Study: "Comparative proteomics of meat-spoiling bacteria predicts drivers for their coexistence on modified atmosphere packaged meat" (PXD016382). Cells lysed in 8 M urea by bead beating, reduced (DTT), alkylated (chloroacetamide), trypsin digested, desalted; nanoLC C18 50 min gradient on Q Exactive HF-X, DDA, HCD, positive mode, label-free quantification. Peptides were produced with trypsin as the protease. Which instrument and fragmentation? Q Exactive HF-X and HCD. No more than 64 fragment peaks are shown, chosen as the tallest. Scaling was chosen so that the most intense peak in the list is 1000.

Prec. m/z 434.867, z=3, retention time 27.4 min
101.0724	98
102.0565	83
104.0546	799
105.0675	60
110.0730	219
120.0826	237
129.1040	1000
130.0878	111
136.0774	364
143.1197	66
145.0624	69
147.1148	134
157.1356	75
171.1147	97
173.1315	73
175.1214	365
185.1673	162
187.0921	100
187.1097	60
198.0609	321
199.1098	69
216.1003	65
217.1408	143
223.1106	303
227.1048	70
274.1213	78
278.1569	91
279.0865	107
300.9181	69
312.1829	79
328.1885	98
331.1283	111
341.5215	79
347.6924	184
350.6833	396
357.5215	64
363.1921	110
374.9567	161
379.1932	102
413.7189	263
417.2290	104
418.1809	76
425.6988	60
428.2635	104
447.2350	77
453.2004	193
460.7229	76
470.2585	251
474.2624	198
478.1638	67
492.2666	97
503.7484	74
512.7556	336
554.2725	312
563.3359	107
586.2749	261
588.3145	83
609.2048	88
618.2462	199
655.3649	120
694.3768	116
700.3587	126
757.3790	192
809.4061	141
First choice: MM(ox)SQDMKPYR, more likely than not or M(ox)MSQDMKPYR, less likely
Precursor neutral mass: 1301.579 Da
Marked peaks for the first candidate: immonium Q = 101.0724 | immonium M = 104.0546 | immonium Y = 136.0774 | y1 = 175.1214 | b2 = 279.0865 | int SQD = 331.1283 | y5++ = 347.6924 | y3-H2O = 417.2290 | y7-NH3++ = 460.7229 | int M(ox)SQD = 478.1638 | y8-H2O++ = 503.7484 | y8++ = 512.7556 | y9-CH4SO++ = 554.2725 | y4 = 563.3359 | y9++ = 586.2749 | b5 = 609.2048 | y5 = 694.3768 | y6 = 809.4061